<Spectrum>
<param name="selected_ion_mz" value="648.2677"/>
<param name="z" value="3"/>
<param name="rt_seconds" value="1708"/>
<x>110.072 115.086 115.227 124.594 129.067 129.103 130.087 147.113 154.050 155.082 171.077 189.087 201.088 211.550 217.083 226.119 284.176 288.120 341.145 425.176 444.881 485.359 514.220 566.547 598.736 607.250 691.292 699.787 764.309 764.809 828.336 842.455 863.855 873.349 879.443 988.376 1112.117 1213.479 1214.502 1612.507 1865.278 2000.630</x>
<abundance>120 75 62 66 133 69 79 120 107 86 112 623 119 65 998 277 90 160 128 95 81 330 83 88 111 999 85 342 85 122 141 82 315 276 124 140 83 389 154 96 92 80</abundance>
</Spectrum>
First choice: SEAGAEGGAPQN(deam)GC(cam)QDEHK
Conf.: near certain, 98%
Formula: C75H115N25O34S; Error: +2.8 ppm; Protein: Adenylate cyclase type 9 (ADCY9, O60503); Residues: 641-659; Organism: Homo sapiens; Observed mass: 1941.781 Da
Ion assignments: y10^2 607.250, b2 217.083, a2 189.087, y10 1213.479, y13^2 699.787, y17^2 863.855, PQ internal 226.119, y7 873.349, b3 288.120, y16^2 828.336, y8 988.376, AG internal 129.067, PQN(deam) internal 341.145, y14^2 isotope 764.809, y1 147.113, immonium H 110.072, EA internal 201.088, y10-NH3^2 598.736, y2 284.176, y14^2 764.309, y1-NH3 130.087, y1-H2O 129.103

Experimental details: Material from Homo sapiens was analysed. Proteins were subjected to digestion with trypsin. These are HCD spectra.